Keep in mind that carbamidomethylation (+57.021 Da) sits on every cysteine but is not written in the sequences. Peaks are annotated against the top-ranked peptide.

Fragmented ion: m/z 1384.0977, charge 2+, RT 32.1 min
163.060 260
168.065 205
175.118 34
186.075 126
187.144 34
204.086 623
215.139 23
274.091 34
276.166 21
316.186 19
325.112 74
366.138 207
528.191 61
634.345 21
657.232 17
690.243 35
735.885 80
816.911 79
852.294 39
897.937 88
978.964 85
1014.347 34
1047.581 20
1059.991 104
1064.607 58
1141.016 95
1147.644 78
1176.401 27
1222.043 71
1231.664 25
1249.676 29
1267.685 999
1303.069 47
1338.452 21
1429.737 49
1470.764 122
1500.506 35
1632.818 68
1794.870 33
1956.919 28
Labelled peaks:
y1+: 175.118
y2+: 276.166
b2+: 215.139
b3+: 316.186
a2+: 187.144
HexNAc-2H2O oxonium: 168.065
HexNAc-H2O oxonium: 186.075
HexNAc oxonium: 204.086
HexHexNAc oxonium: 366.138
Hex2HexNAc oxonium: 528.191
Y1++: 634.345
Y2++: 735.885
Y3++: 816.911
Y4++: 897.937
Y5++: 978.964
Y0+: 1064.607
Y1+: 1267.685
Y2+: 1470.764
Y3+: 1632.818
Y4+: 1794.870
Y5+: 1956.919
Candidate: TLTLFNVTR, glycosylated (about 1703 Da of glycan, composition uncertain)
Est. probability: 90%

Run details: Cleavage enzyme: trypsin. Fragmentation was done with HCD.